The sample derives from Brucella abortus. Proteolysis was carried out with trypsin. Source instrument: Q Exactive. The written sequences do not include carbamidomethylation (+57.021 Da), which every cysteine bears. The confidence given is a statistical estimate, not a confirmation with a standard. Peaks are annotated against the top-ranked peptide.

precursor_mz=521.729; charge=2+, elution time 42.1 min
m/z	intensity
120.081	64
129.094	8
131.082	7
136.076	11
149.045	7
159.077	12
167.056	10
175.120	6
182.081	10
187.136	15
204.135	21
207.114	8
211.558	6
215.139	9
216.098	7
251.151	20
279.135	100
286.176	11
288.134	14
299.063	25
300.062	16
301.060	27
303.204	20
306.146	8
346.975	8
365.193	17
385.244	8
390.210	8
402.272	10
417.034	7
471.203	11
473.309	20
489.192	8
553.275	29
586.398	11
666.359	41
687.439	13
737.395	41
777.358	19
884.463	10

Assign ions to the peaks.
279.135: y2 | 120.081: imm F | 159.077: b2 | 136.076: imm Y | 182.081: y1 | 489.192: b5 | 131.082: a2

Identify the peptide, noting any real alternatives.
ASDNTFQPY
Reliability: 98%
Alternatives: none

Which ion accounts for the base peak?
m/z 279.135 represents y2, namely the last 2 residues (PY), charge 1+.

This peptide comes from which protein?
Lectin-like protein BA14k (BruAb2_0497, P0C8N0), residues 126 to 134; number of other genes with the same peptide: 1.

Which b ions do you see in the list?
b2 and b5.

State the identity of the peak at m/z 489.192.
The ion b5 gives the peak at m/z 489.192; it corresponds to the first 5 residues (ASDNT), charge 1+.